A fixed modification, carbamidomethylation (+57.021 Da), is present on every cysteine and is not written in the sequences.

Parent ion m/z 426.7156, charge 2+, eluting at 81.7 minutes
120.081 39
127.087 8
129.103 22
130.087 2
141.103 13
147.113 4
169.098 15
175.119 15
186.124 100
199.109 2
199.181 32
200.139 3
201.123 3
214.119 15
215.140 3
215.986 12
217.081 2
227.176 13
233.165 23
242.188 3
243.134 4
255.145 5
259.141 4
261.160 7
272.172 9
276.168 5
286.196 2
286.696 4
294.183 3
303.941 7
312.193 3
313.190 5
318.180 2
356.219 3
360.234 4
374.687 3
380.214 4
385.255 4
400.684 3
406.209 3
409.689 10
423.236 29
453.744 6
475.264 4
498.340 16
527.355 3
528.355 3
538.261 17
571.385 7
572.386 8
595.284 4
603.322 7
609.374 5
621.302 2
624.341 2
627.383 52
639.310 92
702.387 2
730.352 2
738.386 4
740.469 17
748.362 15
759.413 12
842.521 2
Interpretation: KGFEDTR, probability 75%
Observed mass: 851.417 Da
Peak identities: immonium F 120.08, b2-NH3 169.10, y1 175.12, b2 186.12, y2-NH3 259.14, y2 276.17
Likely also present: ILELIPR (2+), giving b2 227.18, y2 272.17, b3 356.22, y3 385.26, y4 498.34, y5 627.38, y6 740.47

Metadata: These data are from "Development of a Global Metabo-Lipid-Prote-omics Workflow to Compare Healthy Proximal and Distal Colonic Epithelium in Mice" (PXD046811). Species of origin: Mus musculus. Peptides were produced with trypsin as the protease. Recorded with HCD fragmentation (instrument: Q Exactive HF-X).